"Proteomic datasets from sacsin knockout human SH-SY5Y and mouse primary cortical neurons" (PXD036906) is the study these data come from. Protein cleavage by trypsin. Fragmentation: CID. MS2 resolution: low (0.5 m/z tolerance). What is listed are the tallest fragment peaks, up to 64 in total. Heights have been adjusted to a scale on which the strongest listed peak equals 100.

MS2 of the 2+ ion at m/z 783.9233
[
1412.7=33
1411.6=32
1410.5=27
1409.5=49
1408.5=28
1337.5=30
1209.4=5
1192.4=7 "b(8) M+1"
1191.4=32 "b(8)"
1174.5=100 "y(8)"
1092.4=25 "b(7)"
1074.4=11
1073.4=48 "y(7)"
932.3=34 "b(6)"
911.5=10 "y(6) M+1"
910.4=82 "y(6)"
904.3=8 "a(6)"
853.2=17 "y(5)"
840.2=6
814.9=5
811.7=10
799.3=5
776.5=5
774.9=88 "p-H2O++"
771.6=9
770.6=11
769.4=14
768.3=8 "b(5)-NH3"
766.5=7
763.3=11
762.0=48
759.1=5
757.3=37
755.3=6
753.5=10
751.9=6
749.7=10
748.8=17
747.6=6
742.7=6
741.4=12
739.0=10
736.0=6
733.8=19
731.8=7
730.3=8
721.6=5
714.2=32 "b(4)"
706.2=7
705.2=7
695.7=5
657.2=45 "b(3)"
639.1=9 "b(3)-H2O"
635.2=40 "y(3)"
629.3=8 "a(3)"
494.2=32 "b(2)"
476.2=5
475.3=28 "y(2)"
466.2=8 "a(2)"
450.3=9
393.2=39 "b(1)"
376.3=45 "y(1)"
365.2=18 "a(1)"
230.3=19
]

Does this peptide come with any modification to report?
Yes, it has a TMT 6/10/11-plex tag on the N-terminus, carbamidomethylation on C7 and a TMT 6/10/11-plex tag on K9.

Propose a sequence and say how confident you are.
[TMT6plex]-YTYGAFC[Carbamidomethyl]VK[TMT6plex] - 99%